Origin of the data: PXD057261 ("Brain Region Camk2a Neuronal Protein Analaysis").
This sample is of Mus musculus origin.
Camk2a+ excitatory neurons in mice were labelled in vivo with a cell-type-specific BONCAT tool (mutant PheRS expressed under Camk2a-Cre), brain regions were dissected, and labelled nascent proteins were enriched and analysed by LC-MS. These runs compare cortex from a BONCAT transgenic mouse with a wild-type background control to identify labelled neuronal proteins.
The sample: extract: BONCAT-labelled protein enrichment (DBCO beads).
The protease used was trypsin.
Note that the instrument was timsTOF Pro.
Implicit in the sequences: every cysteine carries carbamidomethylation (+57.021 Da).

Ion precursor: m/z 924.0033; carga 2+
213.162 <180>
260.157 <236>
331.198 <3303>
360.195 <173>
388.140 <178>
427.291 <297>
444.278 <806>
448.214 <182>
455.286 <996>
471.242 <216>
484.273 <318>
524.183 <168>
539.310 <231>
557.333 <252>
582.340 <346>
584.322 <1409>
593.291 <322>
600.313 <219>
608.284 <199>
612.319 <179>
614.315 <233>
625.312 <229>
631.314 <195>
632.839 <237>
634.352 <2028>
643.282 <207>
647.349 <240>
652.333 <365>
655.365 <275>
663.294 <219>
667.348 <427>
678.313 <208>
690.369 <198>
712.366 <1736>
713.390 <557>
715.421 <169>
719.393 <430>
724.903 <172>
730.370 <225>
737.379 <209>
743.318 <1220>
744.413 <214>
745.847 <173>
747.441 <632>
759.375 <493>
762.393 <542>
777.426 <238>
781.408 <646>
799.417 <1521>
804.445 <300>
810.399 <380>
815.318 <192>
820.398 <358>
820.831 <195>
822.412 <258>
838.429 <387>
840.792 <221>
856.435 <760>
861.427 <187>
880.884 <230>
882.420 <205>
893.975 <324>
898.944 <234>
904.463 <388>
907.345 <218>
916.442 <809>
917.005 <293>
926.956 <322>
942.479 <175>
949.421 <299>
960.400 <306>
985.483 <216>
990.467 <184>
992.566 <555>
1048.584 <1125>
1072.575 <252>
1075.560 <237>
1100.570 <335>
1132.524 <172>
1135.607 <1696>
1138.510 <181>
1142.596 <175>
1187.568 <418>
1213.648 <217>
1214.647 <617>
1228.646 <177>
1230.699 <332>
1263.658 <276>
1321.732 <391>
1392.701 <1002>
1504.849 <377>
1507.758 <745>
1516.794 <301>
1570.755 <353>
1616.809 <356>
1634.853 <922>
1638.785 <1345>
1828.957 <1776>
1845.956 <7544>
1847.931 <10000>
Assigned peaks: y3 +PSK (331.198), y4 +I (444.278), y5 +W[Trp->Kynurenin] (634.352), y6 +I (747.441), y9 +GPF (1048.584), y10 +S (1135.607), y11 +Q (1263.658), y12 +E (1392.701), y14 +IE (1634.853), b2 +LV (213.162), b4 +IE (455.286), b5 +E (584.322), b7 +QS (799.417), b8 +G (856.435), b10 +PF (1100.570), b11 +I (1213.648), b13 +W[Trp->Kynurenin]I (1516.794), y14-H2O (1616.809), b7-H2O (781.408), b8-H2O (838.429), a4 (427.291), VIEE internal (471.242)
Putative peptide: LVIEEQSGPFIW[Trp->Kynurenin]IPSK (confidence 0.90)
Calculated mass: 1845.9877 Da
Precursor error: +2.4 ppm
Source protein: Disks large homolog 2 (Dlg2, Q91XM9)
Protein's organism: Mus musculus
Order not shown by the fragments: L1-V2, I3-E4, P9-F10, P14-K16